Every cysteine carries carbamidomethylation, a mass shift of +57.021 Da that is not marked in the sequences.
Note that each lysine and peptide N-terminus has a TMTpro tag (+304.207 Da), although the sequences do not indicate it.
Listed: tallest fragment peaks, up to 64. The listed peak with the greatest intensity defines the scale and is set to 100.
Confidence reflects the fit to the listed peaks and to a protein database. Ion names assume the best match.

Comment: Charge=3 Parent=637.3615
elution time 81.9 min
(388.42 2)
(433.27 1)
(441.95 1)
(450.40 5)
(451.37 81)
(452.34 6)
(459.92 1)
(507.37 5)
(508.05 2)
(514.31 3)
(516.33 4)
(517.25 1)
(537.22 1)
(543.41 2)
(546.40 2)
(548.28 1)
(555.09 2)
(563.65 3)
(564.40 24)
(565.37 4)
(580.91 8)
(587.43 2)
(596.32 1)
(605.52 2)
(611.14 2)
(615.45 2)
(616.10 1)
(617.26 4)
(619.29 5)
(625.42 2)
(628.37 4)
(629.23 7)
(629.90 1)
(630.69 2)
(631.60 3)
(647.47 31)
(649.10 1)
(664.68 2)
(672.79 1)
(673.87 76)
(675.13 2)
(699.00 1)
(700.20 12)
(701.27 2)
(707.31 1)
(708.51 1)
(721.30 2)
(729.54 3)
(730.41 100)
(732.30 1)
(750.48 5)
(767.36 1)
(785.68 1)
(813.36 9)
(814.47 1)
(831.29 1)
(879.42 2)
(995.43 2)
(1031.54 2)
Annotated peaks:
451.37  y1
564.40  y2
750.48  y4
647.47  b3
516.33  b7++
580.91  b8++
673.87  b10++
730.41  b11++
546.40  y2-H2O
813.36  b5-H2O
507.37  b7-H2O++
619.29  a3
631.60  precursor-H2O+++
452.34  y1 iso1
565.37  y2 iso1
814.47  b5-H2O iso1
Rank 1: QDVPSSLEDALK, 0.99
Calculated mass: 1909.0654 Da
Mass error: -1.4 ppm
Backbone bonds with an ion: 5 of 11
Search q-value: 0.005
Protein: Kinetochore-associated protein 1 (KNTC1, P50748)
Residues: 871-882
Order taken from the database: Q1-V3, P4-L7, D9-A10

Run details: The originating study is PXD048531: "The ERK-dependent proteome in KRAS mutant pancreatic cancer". The sample comes from Homo sapiens. Sample conditions: material: cultured cells; health: pancreatic ductal adenocarcinoma (KRAS mutant); extract: total peptides (global proteome); multiplexed conditions: SCH772984 1 uM vs vehicle (DMSO), 1 h and 24 h; fraction: 16. Cleavage enzyme: trypsin. These are CID spectra acquired on Orbitrap Fusion Lumos. Expect fragment mass errors of up to 0.5 m/z.